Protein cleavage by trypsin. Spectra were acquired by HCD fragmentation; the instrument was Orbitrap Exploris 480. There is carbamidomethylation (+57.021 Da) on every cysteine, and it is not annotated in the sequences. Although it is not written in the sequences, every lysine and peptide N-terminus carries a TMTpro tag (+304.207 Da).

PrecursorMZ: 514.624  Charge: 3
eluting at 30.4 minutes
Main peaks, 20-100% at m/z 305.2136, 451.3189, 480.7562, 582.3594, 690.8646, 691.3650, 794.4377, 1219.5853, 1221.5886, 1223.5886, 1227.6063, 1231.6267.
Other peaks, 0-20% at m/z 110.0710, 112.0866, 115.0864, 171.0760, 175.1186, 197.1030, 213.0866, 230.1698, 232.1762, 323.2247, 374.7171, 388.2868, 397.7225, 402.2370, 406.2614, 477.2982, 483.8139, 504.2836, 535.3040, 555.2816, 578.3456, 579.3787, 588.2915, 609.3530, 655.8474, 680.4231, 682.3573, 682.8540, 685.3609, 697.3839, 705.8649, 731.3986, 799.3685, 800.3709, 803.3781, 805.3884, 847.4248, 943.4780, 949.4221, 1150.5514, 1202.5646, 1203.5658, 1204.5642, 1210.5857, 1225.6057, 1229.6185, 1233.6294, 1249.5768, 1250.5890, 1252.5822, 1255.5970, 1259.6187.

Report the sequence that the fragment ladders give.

The precursor sits at m/z 514.624 with charge 3+, so the neutral mass is 1540.850 Da.

Here is the y series, read from the C-terminus and starting from water plus a proton (19.018):
y1 451.3189: +432.3011 = K(+304.21)
y2 582.3594: +131.0405 = M
y3 697.3839: +115.0245 = D
y4 794.4377: +97.0538 = P
End of the y ladder to MH+: 747.42 = residues not identified by this step

b ladder, starting at 1.007 for a proton, read from the N-terminus:
b1 406.2614: +405.2541 = T with the terminal +304.21
b2 535.3040: +129.0426 = E

Across the two ladders, b 535.3040 to the complement of y 794.4377: 213.12 = a gap, perhaps G + R, or N + V

Partial sequence: TE[213.12]PDMK.

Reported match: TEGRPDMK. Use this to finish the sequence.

The gap of 213.12 is GR, calculated 213.123.
Peptide mass: 1540.853 Da (calculated).

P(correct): 99%
Fragment assignments: 451.3189 [y1], 582.3594 [y2], 697.3839 [y3], 794.4377 [y4], 397.7225 [y4++], 504.2836 [y6++], 406.2614 [b1], 535.3040 [b2], 374.7171 [b4++], 480.7562 [b6++], 731.3986 [b4-NH3], 943.4780 [b6-NH3], 112.0866 [immonium R-NH3], 305.2136 [cleaved tag]